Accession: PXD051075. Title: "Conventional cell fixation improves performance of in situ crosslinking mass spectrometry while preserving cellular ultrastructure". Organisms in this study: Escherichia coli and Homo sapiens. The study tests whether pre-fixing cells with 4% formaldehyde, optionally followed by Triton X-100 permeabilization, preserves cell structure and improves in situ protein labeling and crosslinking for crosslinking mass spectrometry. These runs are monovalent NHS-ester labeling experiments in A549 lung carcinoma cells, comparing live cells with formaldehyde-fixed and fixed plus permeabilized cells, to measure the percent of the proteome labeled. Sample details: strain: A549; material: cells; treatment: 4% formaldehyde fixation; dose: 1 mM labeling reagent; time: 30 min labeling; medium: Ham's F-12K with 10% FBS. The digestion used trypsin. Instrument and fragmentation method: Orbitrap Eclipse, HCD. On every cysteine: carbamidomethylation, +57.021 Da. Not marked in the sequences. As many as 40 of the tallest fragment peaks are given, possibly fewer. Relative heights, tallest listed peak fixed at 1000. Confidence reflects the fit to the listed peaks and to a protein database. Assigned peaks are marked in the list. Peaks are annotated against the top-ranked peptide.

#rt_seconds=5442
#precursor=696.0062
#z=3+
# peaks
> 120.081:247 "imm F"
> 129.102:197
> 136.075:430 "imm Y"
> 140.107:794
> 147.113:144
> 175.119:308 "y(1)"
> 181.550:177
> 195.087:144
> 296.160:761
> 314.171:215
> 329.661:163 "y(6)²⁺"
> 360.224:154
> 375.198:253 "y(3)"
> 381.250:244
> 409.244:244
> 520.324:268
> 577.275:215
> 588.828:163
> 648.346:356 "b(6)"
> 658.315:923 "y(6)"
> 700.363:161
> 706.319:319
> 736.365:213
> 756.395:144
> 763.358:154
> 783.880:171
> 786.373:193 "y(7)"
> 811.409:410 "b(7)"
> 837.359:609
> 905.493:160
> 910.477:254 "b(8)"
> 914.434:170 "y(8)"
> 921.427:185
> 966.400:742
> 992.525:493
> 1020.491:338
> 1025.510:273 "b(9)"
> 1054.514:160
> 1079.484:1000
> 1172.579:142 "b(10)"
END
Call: RSLGYAYVN[Deamidated]FQQPADAER
ID confidence: confident
Close rivals: none in contention
Mods: deamidation on N9 | Molecular formula: C92H136N26O30 | Share of listed intensity explained: 32% | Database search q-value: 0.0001 | Stretches of unproven order: R1-A6, P13-D15, A16-E17